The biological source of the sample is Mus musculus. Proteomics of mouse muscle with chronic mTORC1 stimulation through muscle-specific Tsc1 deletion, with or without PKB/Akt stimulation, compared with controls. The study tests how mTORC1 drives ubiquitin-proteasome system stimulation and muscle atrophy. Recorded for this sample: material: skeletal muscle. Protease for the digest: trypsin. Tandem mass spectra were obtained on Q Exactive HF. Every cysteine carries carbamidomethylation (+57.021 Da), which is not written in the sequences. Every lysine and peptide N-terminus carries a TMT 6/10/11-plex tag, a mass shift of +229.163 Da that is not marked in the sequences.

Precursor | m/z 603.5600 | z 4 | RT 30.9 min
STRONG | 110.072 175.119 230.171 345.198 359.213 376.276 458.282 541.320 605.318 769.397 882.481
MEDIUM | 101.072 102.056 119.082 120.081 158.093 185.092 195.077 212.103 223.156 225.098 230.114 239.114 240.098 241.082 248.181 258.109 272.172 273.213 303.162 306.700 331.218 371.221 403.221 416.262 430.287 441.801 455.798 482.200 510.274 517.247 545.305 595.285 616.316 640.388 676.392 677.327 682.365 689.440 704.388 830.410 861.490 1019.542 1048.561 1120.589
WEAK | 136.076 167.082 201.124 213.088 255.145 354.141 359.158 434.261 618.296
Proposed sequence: EVM(ox)VTTQEQTHISHEQIR, probability 99%
Monoisotopic mass: 2410.2114 Da; Matched intensity: 71%; Backbone bonds with an ion: 12 of 17; Source protein: Titin (Ttn, A2ASS6); Location: 496-513; Protein's organism: Mus musculus; Neutral mass: 2410.211 Da; Residues whose order the peaks leave open: T5-Q9, Q16-I17
Explained peaks:
101.072,imm(Q)
102.056,imm(E)
110.072,imm(H)
158.093,y1-NH3
175.119,y1
201.124,int. VT
212.103,int. TQ-H2O
225.098,int. SH
230.114,int. TQ
230.171,cleaved tag
239.114,int. TH
240.098,int. QE-H2O
258.109,int. QE
331.218,a1
354.141,int. SHE
359.158,int. TQE
359.213,b1
416.262,y3
430.287,a2
458.282,b2
482.200,int. SHEQ
510.274,y8++
541.320,b3-CH4SO
545.305,y4
605.318,b3
616.316,y10-NH3++
640.388,b4-CH4SO
676.392,a4
682.365,y5
704.388,b4
769.397,y6
882.481,y7
1019.542,y8
1120.589,y9